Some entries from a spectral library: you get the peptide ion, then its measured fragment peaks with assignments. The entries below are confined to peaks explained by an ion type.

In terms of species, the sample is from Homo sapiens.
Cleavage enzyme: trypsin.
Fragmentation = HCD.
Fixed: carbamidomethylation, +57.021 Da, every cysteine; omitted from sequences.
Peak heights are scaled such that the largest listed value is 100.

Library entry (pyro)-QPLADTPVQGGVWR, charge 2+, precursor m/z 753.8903
157.134 | 2 <LA-CO internal>
169.134 | 4 <PV-CO internal>
175.120 | 14 <y1>
181.097 | 4 <a2>
185.129 | 6 <LA internal>
197.129 | 3 <PV internal>
209.093 | 6 <b2>
217.083 | 18 <DT internal>
270.109 | 3 <ADT-H2O internal>
288.120 | 11 <ADT internal>
294.182 | 39 <a3>
300.156 | 13 <LAD internal>
322.177 | 14 <b3>
325.188 | 6 <PVQ internal>
344.172 | 2 <y2-NH3>
361.200 | 18 <y2>
365.220 | 12 <a4>
393.214 | 18 <b4>
401.202 | 4 <LADT internal>
449.748 | 9 <y8^2+>
491.270 | 4 <y9-H2O^2+>
500.274 | 5 <y9^2+>
508.241 | 10 <b5>
517.291 | 5 <y4>
548.779 | 4 <y10-H2O^2+>
574.312 | 30 <y5>
591.283 | 4 <b6-H2O>
609.289 | 34 <b6>
685.346 | 3 <y6-NH3>
702.369 | 24 <y6>
744.883 | 2 <p-H2O^2+>
787.398 | 2 <b8-H2O>
801.440 | 7 <y7>
805.419 | 2 <b8>
881.468 | 5 <y8-NH3>
898.492 | 100 <y8>
999.540 | 28 <y9>
1096.555 | 9 <y10-H2O>
1114.567 | 21 <y10>
ID confidence: very high, 99%

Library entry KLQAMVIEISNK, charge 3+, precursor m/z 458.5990
129.102 | 59 <y1-H2O>
130.086 | 9 <y1-NH3>
147.113 | 15 <y1>
185.165 | 22 <VI-CO internal>
200.103 | 5 <QA internal>
202.082 | 5 <SN internal>
213.160 | 5 <VI internal>
214.192 | 3 <a2>
215.138 | 29 <IE-CO internal>
225.123 | 8 <IE-H2O internal>
243.131 | 27 <IE internal>
244.131 | 7 <y2-NH3>
261.156 | 36 <y2>
313.187 | 13 <LQA internal>
330.175 | 5 <y3-H2O>
331.142 | 7 <QAM internal>
348.187 | 88 <y3>
353.221 | 4 <b3-NH3>
370.243 | 8 <b3>
423.274 | 5 <b4-H2O>
424.251 | 4 <b4-NH3>
430.212 | 16 <QAMV internal>
441.281 | 45 <b4>
443.260 | 5 <y4-H2O>
461.272 | 79 <y4>
555.292 | 14 <b5-NH3>
572.319 | 87 <b5>
590.314 | 92 <y5>
643.393 | 5 <a6>
671.390 | 100 <b6>
703.401 | 44 <y6>
784.469 | 6 <b7>
ID confidence: very high, 99%

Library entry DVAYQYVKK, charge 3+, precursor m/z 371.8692
101.071 | 8 <Imm-Q>
129.102 | 28 <y1-H2O>
130.086 | 6 <y1-NH3>
136.075 | 52 <Imm-Y>
147.112 | 10 <y1>
187.107 | 100 <a2>
207.112 | 42 <AY-CO internal>
215.102 | 10 <b2>
228.170 | 4 <VK internal>
235.107 | 7 <AY internal>
257.197 | 3 <y2-H2O>
264.133 | 2 <YQ-CO internal>
275.207 | 13 <y2>
286.138 | 1 <b3>
292.128 | 8 <YQ internal>
324.688 | 5 <y5-NH3^2+>
333.202 | 2 <y5^2+>
363.165 | 4 <AYQ internal>
374.275 | 5 <y3>
391.197 | 3 <QYV internal>
414.733 | 8 <y6^2+>
450.252 | 10 <y7^2+>
455.192 | 2 <YQY internal>
526.228 | 1 <AYQY internal>
537.338 | 13 <y4>
648.370 | 9 <y5-NH3>
665.397 | 13 <y5>
828.459 | 3 <y6>
ID confidence: very high, 99%

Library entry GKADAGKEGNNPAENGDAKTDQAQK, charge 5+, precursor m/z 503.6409
101.071 | 6 <Imm-Q>
102.055 | 20 <Imm-E>
129.102 | 100 <y1-H2O>
130.086 | 8 <y1-NH3>
147.113 | 17 <y1>
169.097 | 8 <b2-NH3>
172.071 | 5 <GN internal>
186.123 | 21 <b2>
187.071 | 5 <AD internal>
200.139 | 6 <KA internal>
226.082 | 5 <EN-H2O internal>
239.149 | 6 <b3-H2O>
240.134 | 8 <b3-NH3>
244.092 | 4 <EN internal>
257.160 | 9 <b3>
258.144 | 7 <y2-NH3>
275.170 | 6 <y2>
298.139 | 4 <PAE internal>
346.208 | 6 <y3>
372.187 | 10 <b4>
443.224 | 6 <b5>
445.240 | 12 <y8^2+>
456.213 | 4 <b10-NH3^2+>
457.240 | 3 <y4-NH3>
464.727 | 14 <b10^2+>
474.268 | 8 <y4>
512.743 | 3 <b11-H2O^2+>
513.235 | 27 <b11-NH3^2+>
521.748 | 66 <b11^2+>
531.264 | 10 <y10^2+>
579.771 | 4 <y11-NH3^2+>
588.286 | 17 <y11^2+>
605.793 | 3 <b13^2+>
643.801 | 14 <y12-H2O^2+>
644.299 | 19 <y12-NH3^2+>
652.807 | 19 <y12^2+>
670.312 | 4 <b14^2+>
688.325 | 5 <y13^2+>
688.825 | 7 <y13^2+ M+1>
690.341 | 21 <y6>
736.849 | 5 <y14^2+>
818.434 | 6 <y7>
889.474 | 5 <y8>
ID confidence: very high, 99%

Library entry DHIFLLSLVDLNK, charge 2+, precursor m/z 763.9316
110.071 | 7 <Imm-H>
120.081 | 17 <Imm-F>
129.102 | 11 <y1-H2O>
130.086 | 3 <y1-NH3>
147.113 | 7 <y1>
173.128 | 3 <LS-CO internal>
183.113 | 3 <LS-H2O internal>
200.139 | 27 <LN-CO internal>
201.123 | 7 <LS internal>
225.099 | 8 <a2>
228.134 | 8 <LN internal>
235.082 | 6 <b2-H2O>
253.093 | 100 <b2>
261.157 | 15 <y2>
348.164 | 7 <b3-H2O>
366.178 | 50 <b3>
374.243 | 8 <y3>
489.266 | 10 <y4>
513.246 | 16 <b4>
626.329 | 13 <b5>
701.413 | 3 <y6>
739.411 | 10 <b6>
754.925 | 8 <p-H2O^2+>
788.454 | 17 <y7>
808.434 | 3 <b7-H2O>
826.436 | 5 <b7>
901.531 | 15 <y8>
921.520 | 3 <b8-H2O>
1014.620 | 13 <y9>
1153.612 | 3 <b10>
1161.689 | 35 <y10>
1274.761 | 11 <y11>
ID confidence: very high, 99%